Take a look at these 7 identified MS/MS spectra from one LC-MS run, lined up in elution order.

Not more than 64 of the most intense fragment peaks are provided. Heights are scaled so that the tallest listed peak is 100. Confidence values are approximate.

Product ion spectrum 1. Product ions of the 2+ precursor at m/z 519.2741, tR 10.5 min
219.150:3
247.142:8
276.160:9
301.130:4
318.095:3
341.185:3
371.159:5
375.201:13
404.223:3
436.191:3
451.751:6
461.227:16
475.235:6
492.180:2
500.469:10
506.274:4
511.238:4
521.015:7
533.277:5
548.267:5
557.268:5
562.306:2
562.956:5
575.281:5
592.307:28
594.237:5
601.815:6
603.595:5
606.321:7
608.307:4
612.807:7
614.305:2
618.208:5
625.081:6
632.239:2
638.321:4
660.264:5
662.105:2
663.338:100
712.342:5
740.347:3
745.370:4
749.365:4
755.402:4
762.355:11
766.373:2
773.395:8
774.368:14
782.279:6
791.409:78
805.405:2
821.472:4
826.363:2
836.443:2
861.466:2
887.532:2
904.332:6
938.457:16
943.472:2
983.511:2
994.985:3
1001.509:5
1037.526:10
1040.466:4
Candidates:
1. VFQASTQTR (99%)
Calculated mass: 1036.5302 Da
Bonds covered: 6 of 8
Organism: Homo sapiens
Residues the ladder does not order: Q7-R9
Peak labels: y6 663.34; y7 791.41; y5 592.31; y8-NH3^2 461.23; y8 938.46; y7-NH3 774.37; b3 375.20; precursor 1037.53; b2 247.14; y7-H2O 773.40; y5-NH3 575.28; b5 533.28; a2 219.15; y3 404.22

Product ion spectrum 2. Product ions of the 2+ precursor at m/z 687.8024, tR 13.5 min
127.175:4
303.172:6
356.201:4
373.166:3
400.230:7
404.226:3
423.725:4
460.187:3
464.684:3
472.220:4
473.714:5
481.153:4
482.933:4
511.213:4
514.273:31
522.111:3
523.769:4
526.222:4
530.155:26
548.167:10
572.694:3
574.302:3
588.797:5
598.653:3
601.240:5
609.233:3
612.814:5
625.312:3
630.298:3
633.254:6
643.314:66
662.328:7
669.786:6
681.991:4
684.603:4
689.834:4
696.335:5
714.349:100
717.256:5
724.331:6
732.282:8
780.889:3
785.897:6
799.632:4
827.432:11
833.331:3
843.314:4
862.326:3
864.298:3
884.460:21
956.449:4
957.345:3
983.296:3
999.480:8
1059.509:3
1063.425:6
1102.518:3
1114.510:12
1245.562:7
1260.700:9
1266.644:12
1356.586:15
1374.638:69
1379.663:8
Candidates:
1. EMDDGLAEGGPQR (99%)
Calculated mass: 1373.5881 Da
Bonds covered: 10 of 12
Organism: Homo sapiens
Residues the ladder does not order: Q12-R13
Peak labels: y7 714.35; y6 643.31; y5 514.27; b5-H2O 530.16; y9 884.46; y11 1114.51; y8 827.43; b5 548.17; y10 999.48; b7 732.28; y3 400.23; y12 1245.56; y2 303.17; y7-H2O 696.34; b8-H2O 843.31; b10-H2O 957.35; y6-H2O 625.31

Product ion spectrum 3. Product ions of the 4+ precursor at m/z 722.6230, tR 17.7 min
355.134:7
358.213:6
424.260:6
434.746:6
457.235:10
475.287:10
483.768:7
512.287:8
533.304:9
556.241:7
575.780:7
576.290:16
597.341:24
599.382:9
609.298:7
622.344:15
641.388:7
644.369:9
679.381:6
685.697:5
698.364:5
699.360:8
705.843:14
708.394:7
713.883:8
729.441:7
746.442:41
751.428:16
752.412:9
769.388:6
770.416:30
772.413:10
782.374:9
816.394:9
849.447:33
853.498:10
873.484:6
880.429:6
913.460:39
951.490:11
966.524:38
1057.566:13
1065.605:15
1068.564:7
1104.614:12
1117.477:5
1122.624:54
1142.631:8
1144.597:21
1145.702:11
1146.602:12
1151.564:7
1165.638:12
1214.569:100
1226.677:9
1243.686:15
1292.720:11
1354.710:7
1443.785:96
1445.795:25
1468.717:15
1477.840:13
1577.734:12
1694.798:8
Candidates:
1. KAVQGGGATPVVGAVQGPVPGM[Oxidation]PPM[Oxidation]TQAPR (90%)
Calculated mass: 2886.4844 Da
Bonds covered: 10 of 29
Organism: Homo sapiens
Residues the ladder does not order: K1-T9, P10-V11, Q16-G17, P18-V19, P20-M22, P24-R30
Peak labels: y11 1214.57; b13 1122.62; y8 913.46; b11 966.52; b10-H2O 849.45; b9 770.42; b14^2 597.34; b12 1065.61; y13^2 705.84; b17 1477.84; y15-H2O 1577.73; b13-H2O 1104.61; b15 1292.72; y8^2 457.24; y7 816.39; b9-H2O 752.41; b12^2 533.30; b11^2 483.77

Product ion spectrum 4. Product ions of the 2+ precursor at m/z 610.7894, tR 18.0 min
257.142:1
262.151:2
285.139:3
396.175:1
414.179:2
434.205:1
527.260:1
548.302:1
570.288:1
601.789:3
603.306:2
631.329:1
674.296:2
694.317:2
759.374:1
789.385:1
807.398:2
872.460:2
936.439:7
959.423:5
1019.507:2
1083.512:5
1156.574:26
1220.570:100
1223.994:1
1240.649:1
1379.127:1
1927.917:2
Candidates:
1. HFELM[Oxidation]IGDSR (99%)
Calculated mass: 1219.5656 Da
Bonds covered: 7 of 9
Organism: Homo sapiens
Residues the ladder does not order: G7-D8, S9-R10
Peak labels: precursor 1220.57; y8 936.44; y9 1083.51; b8 959.42; b2 285.14; precursor-H2O^2 601.79; b3 414.18; y9-CH4SO 1019.51; y2 262.15; y7 807.40; b5 674.30; y6 694.32; y4 434.21; a2 257.14; y7-H2O 789.39; b4 527.26

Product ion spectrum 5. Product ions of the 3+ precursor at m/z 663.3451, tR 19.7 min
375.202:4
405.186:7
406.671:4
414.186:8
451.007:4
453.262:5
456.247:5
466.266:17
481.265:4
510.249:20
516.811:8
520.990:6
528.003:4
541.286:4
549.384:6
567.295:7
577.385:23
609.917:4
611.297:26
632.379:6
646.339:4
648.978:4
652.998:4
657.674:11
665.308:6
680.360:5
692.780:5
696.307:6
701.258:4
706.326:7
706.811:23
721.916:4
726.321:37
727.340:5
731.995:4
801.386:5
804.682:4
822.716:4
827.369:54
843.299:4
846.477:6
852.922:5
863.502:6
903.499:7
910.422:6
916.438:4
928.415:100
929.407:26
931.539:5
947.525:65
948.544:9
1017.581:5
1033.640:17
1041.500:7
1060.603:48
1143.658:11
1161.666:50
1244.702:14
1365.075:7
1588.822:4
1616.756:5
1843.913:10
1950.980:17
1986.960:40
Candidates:
1. KHLVVPGDTITTDTGFMR (90%)
Calculated mass: 1987.0197 Da
Bonds covered: 8 of 17
Organism: Homo sapiens
Residues the ladder does not order: K1-V5, P6-D8, G15-R18
Peak labels: y8 928.42; b9 947.53; y7 827.37; b11 1161.67; b10 1060.60; y6 726.32; y5 611.30; b5 577.39; y4 510.25; b12-H2O 1244.70; b11-H2O 1143.66; precursor-NH3^3 657.67; y7^2 414.19; y13^2 706.33; y9 1041.50; y7-H2O^2 405.19; y8-H2O 910.42; a5 549.38; b8 846.48; b13-H2O^2 680.36; y16-H2O^2 852.92

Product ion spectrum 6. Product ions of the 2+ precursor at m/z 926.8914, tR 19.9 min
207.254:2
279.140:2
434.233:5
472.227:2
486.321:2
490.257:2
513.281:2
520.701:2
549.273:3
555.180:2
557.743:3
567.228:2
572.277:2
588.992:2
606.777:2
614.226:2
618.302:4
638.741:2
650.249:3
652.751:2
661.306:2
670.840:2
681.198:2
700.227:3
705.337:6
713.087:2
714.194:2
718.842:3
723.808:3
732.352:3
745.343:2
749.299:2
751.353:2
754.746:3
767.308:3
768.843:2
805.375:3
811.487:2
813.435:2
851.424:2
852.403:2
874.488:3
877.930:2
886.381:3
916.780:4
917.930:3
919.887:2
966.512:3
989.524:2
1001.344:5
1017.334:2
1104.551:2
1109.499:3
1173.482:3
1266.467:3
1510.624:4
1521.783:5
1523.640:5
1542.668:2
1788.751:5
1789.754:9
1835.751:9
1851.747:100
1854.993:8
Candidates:
1. YM[Oxidation]ADM[Oxidation]DELFSQVDEK (90%)
Calculated mass: 1851.7543 Da
Bonds covered: 5 of 14
Organism: Homo sapiens
Residues the ladder does not order: Y1-M2, A3-L8, V12-K15
Peak labels: y6 705.34; b8 1001.34; y5 618.30; y7 852.40; y13 1542.67; y4 490.26

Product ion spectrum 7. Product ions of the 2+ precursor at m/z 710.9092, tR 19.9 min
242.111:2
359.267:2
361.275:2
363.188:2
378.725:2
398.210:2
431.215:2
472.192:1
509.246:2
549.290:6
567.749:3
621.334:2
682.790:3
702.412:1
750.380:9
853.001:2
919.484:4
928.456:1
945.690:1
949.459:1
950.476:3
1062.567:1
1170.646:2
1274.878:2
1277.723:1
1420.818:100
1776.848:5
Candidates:
1. HIEELQQALIVK (90%)
Calculated mass: 1419.8086 Da
Bonds covered: 3 of 11
Organism: Homo sapiens
Residues the ladder does not order: H1-Q6, Q7-A8, I10-K12
Peak labels: precursor 1420.82; b6 750.38; b7-NH3^2 431.22; y3 359.27; b9 1062.57; b8 949.46; precursor-NH3^2 702.41

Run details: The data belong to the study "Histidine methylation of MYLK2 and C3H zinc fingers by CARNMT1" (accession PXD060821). Organisms in this study: Caenorhabditis elegans and Homo sapiens. Sample details: strain: Flp-In T-REx 293 (HEK293-derived). The proteins had been digested by trypsin. Measurements were performed with timsTOF Pro as the instrument.